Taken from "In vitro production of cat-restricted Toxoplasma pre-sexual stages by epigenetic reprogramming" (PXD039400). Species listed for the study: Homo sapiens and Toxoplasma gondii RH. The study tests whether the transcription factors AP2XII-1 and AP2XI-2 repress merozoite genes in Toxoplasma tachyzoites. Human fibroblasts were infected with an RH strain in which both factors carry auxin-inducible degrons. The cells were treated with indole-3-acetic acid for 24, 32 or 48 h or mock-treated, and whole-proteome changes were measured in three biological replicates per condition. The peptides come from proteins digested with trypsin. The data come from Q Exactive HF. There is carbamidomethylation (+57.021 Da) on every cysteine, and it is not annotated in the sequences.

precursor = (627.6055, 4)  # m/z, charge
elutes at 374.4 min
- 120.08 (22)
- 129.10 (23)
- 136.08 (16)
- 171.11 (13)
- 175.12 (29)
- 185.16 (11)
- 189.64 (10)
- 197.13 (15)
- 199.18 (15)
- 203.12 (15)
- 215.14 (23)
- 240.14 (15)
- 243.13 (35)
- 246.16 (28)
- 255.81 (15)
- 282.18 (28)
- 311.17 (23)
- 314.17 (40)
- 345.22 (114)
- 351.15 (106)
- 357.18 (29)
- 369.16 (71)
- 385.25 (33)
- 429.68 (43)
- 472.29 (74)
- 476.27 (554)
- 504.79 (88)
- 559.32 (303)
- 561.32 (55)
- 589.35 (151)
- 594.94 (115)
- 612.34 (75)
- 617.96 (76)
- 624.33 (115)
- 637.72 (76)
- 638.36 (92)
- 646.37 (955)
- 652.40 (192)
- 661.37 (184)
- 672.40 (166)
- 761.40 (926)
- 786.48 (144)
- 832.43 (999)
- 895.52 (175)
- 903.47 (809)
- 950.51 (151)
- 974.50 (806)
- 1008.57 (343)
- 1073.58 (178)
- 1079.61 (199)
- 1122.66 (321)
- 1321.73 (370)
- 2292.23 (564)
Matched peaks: VA internal (171.11), y1 (175.12), a2 (215.14), b2 (243.13), y2 (246.16), b5-H2O++ (282.18), ALE internal (314.17), y3 (345.22), LEN internal (357.18), y4 (476.27), b9++ (504.79), b10++ (561.32), y5 (589.35), y6 (646.37), b6 (652.40), b12++ (661.37), y7 (761.40), y8 (832.43), y9 (903.47), y10 (974.50), b9 (1008.57), y11 (1073.58), b12 (1321.73)
Sequence: IEKPIALENIAEIVAAADGIMVAR
How sure: 99%
PTMs: none | Calculated mass: 2506.3829 Da | Mass error: +4.0 ppm | Explained intensity: 69% | Backbone bonds with an ion: 16 of 23 | Organism: Toxoplasma gondii | Precursor neutral mass: 2506.393 Da | Residues the ladder does not order: I1-E2, K3-A6, L7-N9, A11-E12